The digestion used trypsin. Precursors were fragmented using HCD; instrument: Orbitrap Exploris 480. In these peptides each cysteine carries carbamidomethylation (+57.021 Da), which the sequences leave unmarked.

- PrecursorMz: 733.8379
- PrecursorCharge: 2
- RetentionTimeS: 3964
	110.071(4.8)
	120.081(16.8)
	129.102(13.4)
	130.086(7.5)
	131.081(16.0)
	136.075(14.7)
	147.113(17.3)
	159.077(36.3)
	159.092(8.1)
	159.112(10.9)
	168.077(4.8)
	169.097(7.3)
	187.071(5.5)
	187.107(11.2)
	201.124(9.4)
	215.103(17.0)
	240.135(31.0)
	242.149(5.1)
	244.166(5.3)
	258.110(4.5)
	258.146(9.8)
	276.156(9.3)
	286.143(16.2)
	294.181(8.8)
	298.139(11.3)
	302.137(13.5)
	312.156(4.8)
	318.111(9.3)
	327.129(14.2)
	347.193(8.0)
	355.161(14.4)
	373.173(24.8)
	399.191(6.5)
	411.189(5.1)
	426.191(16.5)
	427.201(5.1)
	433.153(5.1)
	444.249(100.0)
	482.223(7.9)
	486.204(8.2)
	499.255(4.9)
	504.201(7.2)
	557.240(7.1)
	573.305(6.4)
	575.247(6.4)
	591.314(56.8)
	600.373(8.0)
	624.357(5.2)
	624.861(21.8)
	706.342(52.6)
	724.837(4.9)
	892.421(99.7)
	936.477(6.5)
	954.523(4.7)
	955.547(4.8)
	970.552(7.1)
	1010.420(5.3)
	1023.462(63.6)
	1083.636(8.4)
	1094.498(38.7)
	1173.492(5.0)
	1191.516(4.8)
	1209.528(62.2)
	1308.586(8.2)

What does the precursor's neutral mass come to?
1465.661 Da, from (m/z − 1.00728) × 2.

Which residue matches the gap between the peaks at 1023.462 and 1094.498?
With a residue mass of 71.037, alanine (A) matches the gap of 71.036.

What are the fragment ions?
147.113 = y1 +K; 276.156 = y2 +E; 347.193 = y3 +A; 444.249 = y4 +P; 591.314 = y5 +F; 706.342 = y6 +D; 892.421 = y7 +W; 1023.462 = y8 +M; 1094.498 = y9 +A; 1209.528 = y10 +D; 1308.586 = y11 +V; 159.077 = b2 +AS; 258.146 = b3 +V; 373.173 = b4 +D; 575.247 = b6 +AM; 1191.516 = b11; 129.102 = y1-H2O; 130.086 = y1-NH3; 573.305 = y5-H2O; 240.135 = b3-H2O; 355.161 = b4-H2O; 557.240 = b6-H2O; 131.081 = a2; 724.837 = precursor-H2O²⁺; 159.112 = SV-CO internal; 169.097 = PA internal; 187.071 = DA internal; 187.107 = SV internal; 215.103 = VD internal; 298.139 = PAE internal; 302.137 = SVD internal; 318.111 = DAM internal; 433.153 = MWD internal; 120.081 = imm. F; 159.092 = imm. W

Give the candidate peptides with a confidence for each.
ASVDAMWDFPAEK 0.99